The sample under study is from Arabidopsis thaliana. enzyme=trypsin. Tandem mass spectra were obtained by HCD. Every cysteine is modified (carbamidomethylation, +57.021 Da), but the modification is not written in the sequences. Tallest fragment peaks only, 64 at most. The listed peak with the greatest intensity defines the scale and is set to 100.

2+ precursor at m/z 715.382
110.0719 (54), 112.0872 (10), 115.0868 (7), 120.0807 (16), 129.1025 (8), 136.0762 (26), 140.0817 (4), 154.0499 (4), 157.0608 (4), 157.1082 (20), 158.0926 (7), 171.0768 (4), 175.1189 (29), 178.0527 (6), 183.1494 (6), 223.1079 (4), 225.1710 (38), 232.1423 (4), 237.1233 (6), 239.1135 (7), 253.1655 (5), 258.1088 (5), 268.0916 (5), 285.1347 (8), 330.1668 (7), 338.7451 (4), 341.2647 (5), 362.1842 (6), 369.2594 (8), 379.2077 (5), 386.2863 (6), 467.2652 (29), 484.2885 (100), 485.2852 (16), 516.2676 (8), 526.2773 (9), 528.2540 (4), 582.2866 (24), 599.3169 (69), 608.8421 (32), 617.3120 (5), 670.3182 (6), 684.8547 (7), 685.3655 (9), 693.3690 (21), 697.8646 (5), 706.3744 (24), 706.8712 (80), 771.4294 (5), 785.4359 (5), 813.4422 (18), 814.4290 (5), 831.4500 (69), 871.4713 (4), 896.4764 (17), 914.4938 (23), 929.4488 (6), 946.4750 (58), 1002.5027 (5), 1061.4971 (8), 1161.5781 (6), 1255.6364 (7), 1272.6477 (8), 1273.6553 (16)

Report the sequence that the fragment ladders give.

The precursor ion (m/z 715.382, charge 2+) has a neutral mass of 1428.749 Da.

y ladder from the C-terminus, baseline water + proton = 19.018:
y1 175.1189: +156.1011 = R
y2 232.1423: +57.0234 = G
y3 379.2077: +147.0654 = F
y4 516.2676: +137.0599 = H
y5 617.3120: +101.0444 = T
y7 831.4500: +214.1380 = a gap that fits L/I + T (order open)
y8 946.4750: +115.0250 = D
y9 1061.4971: +115.0221 = D
y11 1273.6553: +212.1582 = a gap that fits L/I + V (order open)
How far from the last y ion to MH+? 156.10 = R

b ladder (N-terminus first), start = proton (1.007):
b(n) 369.2594: +368.2521 = residues left unassigned
b(n) 484.2885: +115.0291 = D
b(n) 599.3169: +115.0284 = D
b(n) 813.4422: +214.1253 = a gap that fits L/I + T (order open)
b(n) 914.4938: +101.0516 = T
b(n) 1255.6364: +341.1426 = residues left unassigned
Last b ion to whole peptide (MH+, less water): 156.11 = R

So far the sequence reads R<gap 212.1582>DD<gap 214.1253>THFGR, with masses in place of the unread parts.

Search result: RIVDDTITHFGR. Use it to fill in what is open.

IV accounts for the 212.1582 gap (calc. 212.152).
TI accounts for the 214.1253 gap (calc. 214.132).
Calculated mass 1428.747 Da; observed 1428.749 Da.

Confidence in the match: 99%
Assignments:
110.0719  immonium H
112.0872  immonium R-17
120.0807  immonium F
157.1082  y1-18
158.0926  y1-17
175.1189  y1
232.1423  y2
239.1135  internal-TH
253.1655  b2-17
285.1347  internal-HF
330.1668  internal-DTI
341.2647  a3
362.1842  y3-17
369.2594  b3
379.2077  y3
467.2652  b4-17
484.2885  b4
516.2676  y4
526.2773  b9^2
582.2866  b5-17
599.3169  b5
617.3120  y5
706.3744  prec-18^2
706.8712  prec-17^2
813.4422  b7
814.4290  y7-17
831.4500  y7
896.4764  b8-18
914.4938  b8
929.4488  y8-17
946.4750  y8
1061.4971  y9
1255.6364  b11
1273.6553  y11